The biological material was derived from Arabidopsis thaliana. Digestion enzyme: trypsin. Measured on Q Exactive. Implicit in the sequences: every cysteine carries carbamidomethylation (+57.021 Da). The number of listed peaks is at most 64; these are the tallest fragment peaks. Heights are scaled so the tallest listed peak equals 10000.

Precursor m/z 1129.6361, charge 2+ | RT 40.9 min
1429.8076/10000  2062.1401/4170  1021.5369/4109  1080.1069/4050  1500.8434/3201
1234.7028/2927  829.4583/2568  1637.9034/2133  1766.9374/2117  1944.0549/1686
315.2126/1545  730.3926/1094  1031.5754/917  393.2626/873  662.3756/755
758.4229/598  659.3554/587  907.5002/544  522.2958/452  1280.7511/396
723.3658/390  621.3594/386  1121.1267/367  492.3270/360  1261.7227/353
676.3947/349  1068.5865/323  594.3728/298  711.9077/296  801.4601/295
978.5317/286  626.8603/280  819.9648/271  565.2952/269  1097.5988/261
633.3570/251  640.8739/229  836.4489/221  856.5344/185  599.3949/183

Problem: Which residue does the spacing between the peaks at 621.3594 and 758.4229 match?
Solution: Between the peaks lies a gap of 137.0635, matching histidine (H), for which the residue mass is 137.0589.

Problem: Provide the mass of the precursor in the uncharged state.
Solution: In daltons, 2257.258, from (m/z − 1.00728) × 2.

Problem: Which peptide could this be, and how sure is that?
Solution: VPPVVEHAPAGLIAALSASYPAK [99%]

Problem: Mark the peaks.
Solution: y_15 at 1429.81 | y_21 at 2062.14 | y_22(2+) at 1080.11 | y_16 at 1500.84 | b_8 at 829.46 | y_17 at 1637.90 | y_18 at 1766.94 | b_20 at 1944.05 | y_21(2+) at 1031.58 | b_7 at 758.42 | internal PPVVEH at 659.36 | y_9 at 907.50 | internal PPVVE at 522.30 | b_13 at 1280.75 | y_7 at 723.37 | b_6 at 621.36 | precursor-17(2+) at 1121.13 | b_5 at 492.33 | y_13 at 1261.72 | b_14(2+) at 676.39 | b_15(2+) at 711.91 | a_8 at 801.46 | y_10 at 978.53 | y_5 at 565.30 | b_13(2+) at 640.87 | y_8 at 836.45

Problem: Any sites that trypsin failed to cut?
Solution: Missed sites: 0.

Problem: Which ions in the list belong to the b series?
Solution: b5, b6, b7, b8, b13, b14, b15 and b20.

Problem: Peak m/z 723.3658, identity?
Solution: Assignment for m/z 723.3658: y_7, i.e. the last 7 residues (SASYPAK), charge 1+.

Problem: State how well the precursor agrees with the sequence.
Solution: The computed m/z is 1129.6308; the error is therefore +4.7 ppm.